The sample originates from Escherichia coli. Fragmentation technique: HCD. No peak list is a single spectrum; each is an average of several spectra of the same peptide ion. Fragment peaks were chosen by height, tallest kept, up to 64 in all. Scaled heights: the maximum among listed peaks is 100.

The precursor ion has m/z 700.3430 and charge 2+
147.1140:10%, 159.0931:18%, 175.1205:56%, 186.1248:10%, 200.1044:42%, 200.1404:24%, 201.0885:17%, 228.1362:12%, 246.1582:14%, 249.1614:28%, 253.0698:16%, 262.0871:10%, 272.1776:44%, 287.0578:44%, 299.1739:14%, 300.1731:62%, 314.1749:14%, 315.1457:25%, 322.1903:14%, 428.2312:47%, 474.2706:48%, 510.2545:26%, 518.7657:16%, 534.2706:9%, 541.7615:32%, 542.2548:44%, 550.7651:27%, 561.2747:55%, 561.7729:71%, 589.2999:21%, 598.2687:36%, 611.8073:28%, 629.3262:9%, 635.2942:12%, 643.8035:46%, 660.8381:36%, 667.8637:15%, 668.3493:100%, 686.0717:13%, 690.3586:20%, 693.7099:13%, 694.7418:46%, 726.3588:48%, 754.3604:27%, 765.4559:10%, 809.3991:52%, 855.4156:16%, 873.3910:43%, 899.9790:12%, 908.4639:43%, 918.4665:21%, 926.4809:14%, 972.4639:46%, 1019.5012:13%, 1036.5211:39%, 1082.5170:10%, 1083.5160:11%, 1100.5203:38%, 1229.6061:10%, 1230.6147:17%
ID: IWQVM[+15.9949]HDGIER
Posterior probability: 99%
Formula: C61H94N18O18S; Intensity explained: 54%; Bonds covered: 8 of 10; Protein match: L-serine dehydratase TdcG (tdcG, P42630)
Assigned peaks: 159.0931 is immonium W; 175.1205 is y1; 272.1776 is a2; 300.1731 is b2; 428.2312 is b3; 474.2706 is y4; 518.7657 is y9-CH4SO(2+); 541.7615 is y9-H2O(2+); 542.2548 is y9-NH3(2+); 550.7651 is y9(2+); 589.2999 is y5; 611.8073 is y10-CH4SO(2+); 635.2942 is y10-NH3(2+); 643.8035 is y10(2+); 668.3493 is precursor-CH4SO(2+); 726.3588 is y6; 809.3991 is y7-CH4SO; 873.3910 is y7; 908.4639 is y8-CH4SO; 972.4639 is y8; 1036.5211 is y9-CH4SO; 1082.5170 is y9-H2O; 1083.5160 is y9-H2O M+1; 1100.5203 is y9